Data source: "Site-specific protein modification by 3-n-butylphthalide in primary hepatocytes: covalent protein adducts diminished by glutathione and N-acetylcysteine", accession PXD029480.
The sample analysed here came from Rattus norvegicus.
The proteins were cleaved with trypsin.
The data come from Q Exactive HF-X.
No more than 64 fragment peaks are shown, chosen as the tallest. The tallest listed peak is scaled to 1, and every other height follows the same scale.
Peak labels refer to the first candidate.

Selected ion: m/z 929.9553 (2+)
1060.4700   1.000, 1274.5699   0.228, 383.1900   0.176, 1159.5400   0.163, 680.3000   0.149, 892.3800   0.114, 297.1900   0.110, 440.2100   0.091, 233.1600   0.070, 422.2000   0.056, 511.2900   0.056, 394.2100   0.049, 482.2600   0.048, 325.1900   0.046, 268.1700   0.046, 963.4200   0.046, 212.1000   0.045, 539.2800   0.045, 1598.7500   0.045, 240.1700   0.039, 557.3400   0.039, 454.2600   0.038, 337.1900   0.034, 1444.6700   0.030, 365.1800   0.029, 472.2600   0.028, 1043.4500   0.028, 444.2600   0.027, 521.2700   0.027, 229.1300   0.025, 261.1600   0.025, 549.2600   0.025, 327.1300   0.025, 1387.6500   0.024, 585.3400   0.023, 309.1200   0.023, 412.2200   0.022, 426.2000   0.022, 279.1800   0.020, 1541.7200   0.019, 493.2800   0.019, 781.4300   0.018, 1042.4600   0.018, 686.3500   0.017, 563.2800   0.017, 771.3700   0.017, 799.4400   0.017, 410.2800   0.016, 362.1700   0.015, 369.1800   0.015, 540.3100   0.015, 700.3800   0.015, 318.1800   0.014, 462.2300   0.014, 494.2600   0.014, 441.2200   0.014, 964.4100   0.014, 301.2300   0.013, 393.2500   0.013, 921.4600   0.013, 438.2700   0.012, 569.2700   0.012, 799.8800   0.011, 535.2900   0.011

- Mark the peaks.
  462.2300  y4+
549.2600  y5+ +S
680.3000  y6+ +M
892.3800  y8+ +PD
963.4200  y9+ +A
1060.4700  y10+ +P
1159.5400  y11+ +V
1274.5699  y12+ +D
1387.6500  y13+ +I
1444.6700  y14+ +G
1541.7200  y15+ +P
771.3700  y15++
1598.7500  y16+ +G
799.8800  y16++
261.1600  b2+ +FI
318.1800  b3+ +G
472.2600  b5+ +PG
585.3400  b6+ +I
799.4400  b8+ +DV
1042.4600  y10-H2O+
1043.4500  y10-NH3+
781.4300  b8-H2O+
444.2600  a5+
557.3400  a6+
383.1900  int PGID
482.2600  int PGIDV

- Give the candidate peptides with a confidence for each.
  FIGPGIDVPAPDMSTGER, secure